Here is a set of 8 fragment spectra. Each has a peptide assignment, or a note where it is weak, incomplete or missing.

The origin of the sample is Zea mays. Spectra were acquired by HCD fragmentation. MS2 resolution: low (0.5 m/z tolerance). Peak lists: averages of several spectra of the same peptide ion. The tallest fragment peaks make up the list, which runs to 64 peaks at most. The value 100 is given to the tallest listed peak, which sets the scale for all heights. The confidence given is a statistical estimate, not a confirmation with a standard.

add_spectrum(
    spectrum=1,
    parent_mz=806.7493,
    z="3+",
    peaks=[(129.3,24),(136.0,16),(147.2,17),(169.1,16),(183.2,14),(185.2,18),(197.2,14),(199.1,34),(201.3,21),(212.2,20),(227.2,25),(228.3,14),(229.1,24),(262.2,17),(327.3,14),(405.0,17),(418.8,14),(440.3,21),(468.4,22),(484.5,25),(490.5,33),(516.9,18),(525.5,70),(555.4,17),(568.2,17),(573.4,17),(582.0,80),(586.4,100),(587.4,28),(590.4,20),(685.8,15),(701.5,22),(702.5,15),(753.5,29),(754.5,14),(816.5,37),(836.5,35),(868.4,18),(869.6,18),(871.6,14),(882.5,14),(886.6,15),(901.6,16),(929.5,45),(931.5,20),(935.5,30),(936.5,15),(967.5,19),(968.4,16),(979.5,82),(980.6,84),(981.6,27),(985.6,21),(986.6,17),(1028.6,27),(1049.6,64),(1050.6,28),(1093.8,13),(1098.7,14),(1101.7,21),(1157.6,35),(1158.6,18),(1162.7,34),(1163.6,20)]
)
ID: M[Oxidation]LNHPNIVNLVEVIDDPNIDK (confidence 99%)
Mods: oxidation on M1
Stretches of unproven order: M1-I7, P17-I19
Peak identities: [(147.2, "y1"), (262.2, "y2"), (418.8, "b7++"), (468.4, "b8++"), (525.5, "b9++"), (582.0, "b10++"), (586.4, "y5"), (587.4, "y5 13C"), (685.8, "y12++"), (701.5, "y6"), (816.5, "y7"), (836.5, "b7"), (929.5, "y8"), (935.5, "b8"), (936.5, "b8 13C"), (1028.6, "y9"), (1049.6, "b9"), (1050.6, "b9 13C"), (1157.6, "y10"), (1158.6, "y10 13C"), (1162.7, "b10"), (1163.6, "b10 13C")]

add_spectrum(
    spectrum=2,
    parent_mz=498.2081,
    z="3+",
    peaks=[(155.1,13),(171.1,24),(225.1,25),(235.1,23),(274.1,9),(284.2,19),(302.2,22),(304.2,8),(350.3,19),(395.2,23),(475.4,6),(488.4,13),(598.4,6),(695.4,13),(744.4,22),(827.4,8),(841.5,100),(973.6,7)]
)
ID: NGSFDMPC[Carbamidomethyl]HWNK (confidence 60%) / another sequence or form (confidence 40%)
Peak identities: [(155.1, "b2-NH3"), (744.4, "y5"), (841.5, "y6")]

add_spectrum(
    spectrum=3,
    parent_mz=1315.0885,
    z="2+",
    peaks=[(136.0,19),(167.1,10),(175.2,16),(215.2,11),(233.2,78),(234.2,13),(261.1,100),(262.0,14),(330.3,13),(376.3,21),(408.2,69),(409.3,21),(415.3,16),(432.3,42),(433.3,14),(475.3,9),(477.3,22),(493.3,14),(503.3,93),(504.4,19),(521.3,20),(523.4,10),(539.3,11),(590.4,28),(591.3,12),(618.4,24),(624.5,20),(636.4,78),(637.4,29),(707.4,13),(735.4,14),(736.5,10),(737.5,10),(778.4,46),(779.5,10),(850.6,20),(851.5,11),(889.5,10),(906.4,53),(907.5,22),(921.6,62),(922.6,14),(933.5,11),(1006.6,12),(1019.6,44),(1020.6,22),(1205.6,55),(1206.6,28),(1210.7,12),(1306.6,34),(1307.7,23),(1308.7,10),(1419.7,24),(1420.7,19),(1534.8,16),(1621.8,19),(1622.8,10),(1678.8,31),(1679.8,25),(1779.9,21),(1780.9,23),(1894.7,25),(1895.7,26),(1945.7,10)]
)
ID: PYFLDVDTGSDLTWLQC[Carbamidomethyl]DAPC[Carbamidomethyl]R (confidence 99%)
Mods: carbamidomethylation on C17 and carbamidomethylation on C21
Stretches of unproven order: P1-Y2, L12-T13, C17-D18, P20-C21
Peak identities: [(175.2, "y1"), (233.2, "a2"), (261.1, "b2"), (408.2, "b3"), (409.3, "b3 13C"), (415.3, "y3-NH3"), (432.3, "y3"), (433.3, "y3 13C"), (493.3, "a4"), (503.3, "y4"), (504.4, "y4 13C"), (521.3, "b4"), (618.4, "b5-H2O or y5"), (636.4, "b5"), (637.4, "b5 13C"), (707.4, "a6"), (735.4, "b6"), (778.4, "y6"), (779.5, "y6 13C"), (850.6, "b7"), (851.5, "b7 13C"), (889.5, "y7-NH3"), (906.4, "y7"), (907.5, "y7 13C"), (933.5, "b8-H2O"), (1019.6, "y8"), (1020.6, "y8 13C"), (1205.6, "y9"), (1206.6, "y9 13C"), (1210.7, "b11"), (1419.7, "y11"), (1420.7, "y11 13C"), (1534.8, "y12"), (1621.8, "y13"), (1622.8, "y13 13C"), (1678.8, "y14"), (1679.8, "y14 13C"), (1779.9, "y15"), (1780.9, "y15 13C")]

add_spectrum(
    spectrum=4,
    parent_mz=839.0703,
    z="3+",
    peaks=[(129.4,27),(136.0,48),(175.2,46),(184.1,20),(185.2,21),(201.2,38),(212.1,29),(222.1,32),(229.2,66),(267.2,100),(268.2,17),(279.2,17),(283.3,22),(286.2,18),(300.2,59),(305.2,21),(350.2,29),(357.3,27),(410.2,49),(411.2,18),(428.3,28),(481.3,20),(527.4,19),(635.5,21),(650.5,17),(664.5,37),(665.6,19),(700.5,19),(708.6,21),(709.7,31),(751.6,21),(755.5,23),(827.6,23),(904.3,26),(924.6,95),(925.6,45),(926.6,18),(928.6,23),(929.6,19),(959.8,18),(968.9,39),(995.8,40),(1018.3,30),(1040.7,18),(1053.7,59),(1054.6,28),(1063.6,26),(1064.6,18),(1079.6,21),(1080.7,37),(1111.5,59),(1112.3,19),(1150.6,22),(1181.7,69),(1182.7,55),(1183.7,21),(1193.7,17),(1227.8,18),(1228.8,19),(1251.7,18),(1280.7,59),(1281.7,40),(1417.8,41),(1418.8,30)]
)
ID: MYDAVEFELHVQEPYFTQLR (confidence 99%)
Mods: none
Stretches of unproven order: M1-Y2, F7-L9, F16-L19
Peak identities: [(136.0, "Imm-Y"), (175.2, "y1"), (267.2, "a2"), (410.2, "b3"), (411.2, "b3 13C"), (481.3, "b4"), (527.4, "y8++"), (664.5, "y5"), (665.6, "y5 13C"), (700.5, "y11-H2O++"), (709.7, "y11++"), (827.6, "y6"), (904.3, "y14++"), (924.6, "y7"), (925.6, "y7 13C"), (959.8, "y15-H2O++"), (968.9, "y15++"), (1018.3, "y16++"), (1053.7, "y8 or y17++"), (1111.5, "y18++"), (1181.7, "y9"), (1182.7, "y9 13C"), (1280.7, "y10"), (1281.7, "y10 13C"), (1417.8, "y11"), (1418.8, "y11 13C")]

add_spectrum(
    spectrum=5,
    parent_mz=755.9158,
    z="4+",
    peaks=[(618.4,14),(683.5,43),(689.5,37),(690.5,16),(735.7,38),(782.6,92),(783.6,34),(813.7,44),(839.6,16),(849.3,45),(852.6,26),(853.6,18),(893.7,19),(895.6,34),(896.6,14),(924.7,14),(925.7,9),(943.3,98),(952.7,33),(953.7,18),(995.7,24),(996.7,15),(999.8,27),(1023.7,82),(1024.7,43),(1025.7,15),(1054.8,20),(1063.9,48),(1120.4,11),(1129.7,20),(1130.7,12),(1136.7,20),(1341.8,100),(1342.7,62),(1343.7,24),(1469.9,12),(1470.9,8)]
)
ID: LRDQLGVLGALTSAGVKPDGGYYTLSQIK (confidence 90%)
Mods: none
Stretches of unproven order: L1-G6, T12-S13, G15-V16, P18-D19, G20-Y22, T24-K29
Peak identities: [(683.5, "b6"), (689.5, "y6"), (690.5, "y6 13C"), (735.7, "y13++"), (782.6, "b7"), (783.6, "b7 13C"), (813.7, "y15++"), (849.3, "y16++"), (852.6, "y7"), (853.6, "y7 13C"), (895.6, "b8"), (896.6, "b8 13C"), (924.7, "a9"), (943.3, "y18++"), (952.7, "b9"), (953.7, "b9 13C"), (995.7, "a10"), (999.8, "y19++"), (1023.7, "b10"), (1024.7, "b10 13C"), (1054.8, "y21-H2O++"), (1063.9, "y21++"), (1120.4, "y22++"), (1129.7, "y10"), (1130.7, "y10 13C"), (1136.7, "b11"), (1341.8, "y12"), (1342.7, "y12 13C"), (1469.9, "y13"), (1470.9, "y13 13C")]

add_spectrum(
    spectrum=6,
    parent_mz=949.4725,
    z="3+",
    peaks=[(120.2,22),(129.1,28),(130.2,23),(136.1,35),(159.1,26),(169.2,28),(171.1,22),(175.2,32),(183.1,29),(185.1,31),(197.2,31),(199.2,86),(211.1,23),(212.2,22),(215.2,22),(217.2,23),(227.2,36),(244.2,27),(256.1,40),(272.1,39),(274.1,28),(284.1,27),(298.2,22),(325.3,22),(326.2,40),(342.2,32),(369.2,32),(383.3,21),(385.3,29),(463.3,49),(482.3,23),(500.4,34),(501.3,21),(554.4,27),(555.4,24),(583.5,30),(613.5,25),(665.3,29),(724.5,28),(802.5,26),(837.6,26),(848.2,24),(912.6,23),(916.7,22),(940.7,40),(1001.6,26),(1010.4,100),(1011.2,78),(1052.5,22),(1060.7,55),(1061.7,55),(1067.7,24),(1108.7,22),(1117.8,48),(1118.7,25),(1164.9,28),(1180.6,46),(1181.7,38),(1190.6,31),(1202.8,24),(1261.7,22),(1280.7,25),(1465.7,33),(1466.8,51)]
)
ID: LIDTGLLTPVEIDWVN[Deamidated]TYHSDC[Carbamidomethyl]RK (confidence 99%)
Mods: deamidation on N16 and carbamidomethylation on C22
Stretches of unproven order: L7-T8, P9-V10, I12-D13, V15-Y18, S20-D21, C22-K24
Peak identities: [(129.1, "y1-H2O"), (136.1, "Imm-Y"), (159.1, "Imm-W"), (199.2, "a2"), (227.2, "b2"), (342.2, "b3"), (463.3, "y3"), (482.3, "b5-H2O"), (500.4, "b5"), (613.5, "b6"), (665.3, "y5"), (802.5, "y6"), (848.2, "y13++"), (912.6, "y14++"), (1001.6, "y16-H2O++"), (1010.4, "y16++"), (1108.7, "y18-H2O++"), (1117.8, "y18++"), (1202.8, "y20++"), (1280.7, "y10"), (1466.8, "y11")]

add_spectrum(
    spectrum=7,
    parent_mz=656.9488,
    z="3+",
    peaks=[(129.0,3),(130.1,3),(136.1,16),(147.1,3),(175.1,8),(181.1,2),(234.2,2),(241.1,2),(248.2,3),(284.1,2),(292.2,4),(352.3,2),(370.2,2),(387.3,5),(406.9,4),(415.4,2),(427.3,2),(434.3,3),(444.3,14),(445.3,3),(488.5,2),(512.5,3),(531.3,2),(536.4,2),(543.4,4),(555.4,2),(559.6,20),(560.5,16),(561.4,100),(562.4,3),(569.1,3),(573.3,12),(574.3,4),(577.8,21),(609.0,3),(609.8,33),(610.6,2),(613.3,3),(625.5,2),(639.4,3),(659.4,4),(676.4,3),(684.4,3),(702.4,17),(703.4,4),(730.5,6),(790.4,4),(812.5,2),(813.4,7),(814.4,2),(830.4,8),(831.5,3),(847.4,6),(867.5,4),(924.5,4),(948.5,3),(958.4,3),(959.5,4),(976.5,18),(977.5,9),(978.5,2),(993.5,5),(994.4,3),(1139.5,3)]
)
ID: NFREENGEYQEEGPDR (confidence 99%)
Mods: none
Stretches of unproven order: N1-E5, P14-D15
Peak identities: [(136.1, "Imm-Y"), (175.1, "y1"), (234.2, "a2"), (370.2, "y3-NH3"), (387.3, "y3"), (427.3, "y4-NH3"), (444.3, "y4"), (445.3, "y4 13C"), (555.4, "y5-H2O"), (561.4, "b9-H2O++"), (573.3, "y5"), (574.3, "y5 13C"), (659.4, "b5-NH3"), (676.4, "b5"), (684.4, "y6-H2O"), (702.4, "y6"), (703.4, "y6 13C"), (790.4, "b6"), (812.5, "y7-H2O"), (813.4, "y7-NH3"), (814.4, "y7-NH3 13C"), (830.4, "y7"), (847.4, "b7"), (958.4, "b8-H2O"), (976.5, "b8"), (977.5, "b8 13C"), (993.5, "y8"), (994.4, "y8 13C"), (1139.5, "b9")]

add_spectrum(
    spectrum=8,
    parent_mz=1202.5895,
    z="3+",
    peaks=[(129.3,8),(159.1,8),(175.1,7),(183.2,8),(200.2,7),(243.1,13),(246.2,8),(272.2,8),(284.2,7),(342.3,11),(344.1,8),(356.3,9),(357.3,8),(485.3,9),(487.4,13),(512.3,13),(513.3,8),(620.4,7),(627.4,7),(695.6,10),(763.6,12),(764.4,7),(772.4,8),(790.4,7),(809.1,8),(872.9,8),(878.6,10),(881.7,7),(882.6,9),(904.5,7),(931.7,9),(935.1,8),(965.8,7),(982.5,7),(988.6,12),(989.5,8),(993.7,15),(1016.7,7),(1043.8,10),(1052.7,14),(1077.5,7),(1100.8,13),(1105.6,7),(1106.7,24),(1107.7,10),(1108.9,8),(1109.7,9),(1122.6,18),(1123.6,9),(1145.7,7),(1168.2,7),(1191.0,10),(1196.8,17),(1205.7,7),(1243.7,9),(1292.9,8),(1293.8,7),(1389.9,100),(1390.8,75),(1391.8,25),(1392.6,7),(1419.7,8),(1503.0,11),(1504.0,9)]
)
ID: NGDGWSDM[Oxidation]SRPSIGSAQVNQLPSVLDDYILQVK (confidence 98%)
Mods: oxidation on M8
Stretches of unproven order: N1-G2, D3-G4, W5-R10, P11-I13, G14-V18, Y28-I29, L30-Q31, V32-K33
Peak identities: [(159.1, "Imm-W"), (246.2, "y2"), (344.1, "b4"), (356.3, "y3-H2O"), (487.4, "y4"), (512.3, "b5-H2O"), (695.6, "y12++"), (763.6, "y6"), (764.4, "y6 13C"), (809.1, "b16-H2O++"), (878.6, "y7"), (931.7, "b18++"), (988.6, "b19++"), (993.7, "y8"), (1043.8, "b20-H2O++"), (1052.7, "b20++"), (1105.6, "b10-NH3"), (1106.7, "y9"), (1107.7, "y9 13C"), (1122.6, "b10"), (1123.6, "b10 13C"), (1145.7, "y31+++"), (1196.8, "precursor-H2O+++"), (1205.7, "y10"), (1292.9, "y11"), (1293.8, "y11 13C"), (1389.9, "y12"), (1390.8, "y12 13C"), (1419.7, "b13"), (1503.0, "y13")]